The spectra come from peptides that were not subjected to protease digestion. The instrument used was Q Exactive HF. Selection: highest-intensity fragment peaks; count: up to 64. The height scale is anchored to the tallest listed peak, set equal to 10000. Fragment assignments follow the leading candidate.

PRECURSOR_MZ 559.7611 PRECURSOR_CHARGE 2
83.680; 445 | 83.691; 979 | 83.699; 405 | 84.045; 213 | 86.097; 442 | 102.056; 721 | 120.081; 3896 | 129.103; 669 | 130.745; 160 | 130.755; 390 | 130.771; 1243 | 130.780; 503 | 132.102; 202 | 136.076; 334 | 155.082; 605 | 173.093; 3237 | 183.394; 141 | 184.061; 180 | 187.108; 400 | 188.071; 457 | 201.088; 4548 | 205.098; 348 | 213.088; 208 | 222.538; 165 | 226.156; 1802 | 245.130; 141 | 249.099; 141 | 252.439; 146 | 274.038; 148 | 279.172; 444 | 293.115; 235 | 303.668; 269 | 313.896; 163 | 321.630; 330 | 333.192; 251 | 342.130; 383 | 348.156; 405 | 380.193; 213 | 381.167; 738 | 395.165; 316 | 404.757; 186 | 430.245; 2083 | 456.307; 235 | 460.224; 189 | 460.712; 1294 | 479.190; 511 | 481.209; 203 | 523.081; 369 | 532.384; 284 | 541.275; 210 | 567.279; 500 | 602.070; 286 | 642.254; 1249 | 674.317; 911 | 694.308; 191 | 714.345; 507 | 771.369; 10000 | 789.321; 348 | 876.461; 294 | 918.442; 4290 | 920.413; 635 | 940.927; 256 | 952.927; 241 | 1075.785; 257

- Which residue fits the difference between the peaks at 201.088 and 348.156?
  Peak-to-peak difference 147.068; matches phenylalanine (F), residue mass 147.068.

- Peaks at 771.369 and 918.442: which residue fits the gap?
  Peak-to-peak difference 147.073; matches phenylalanine (F), residue mass 147.068.

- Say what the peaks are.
  205.10 -> y1 +W | 333.19 -> y2 +K | 430.25 -> y3 +P | 674.32 -> y5 +DE | 771.37 -> y6 +P | 918.44 -> y7 +F | 201.09 -> b2 +AE | 348.16 -> b3 +F | 541.28 -> y4-H2O | 173.09 -> a2 | 213.09 -> int. PD | 226.16 -> int. PK | 245.13 -> int. FP | 342.13 -> int. PDE | 567.28 -> int. PDEPK | 84.05 -> E-H2O immonium | 102.06 -> E immonium | 120.08 -> F immonium

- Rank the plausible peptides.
  AEFPDEPKW
ID confidence: 99%
Other contenders: none close

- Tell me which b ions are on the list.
  b2 and b3.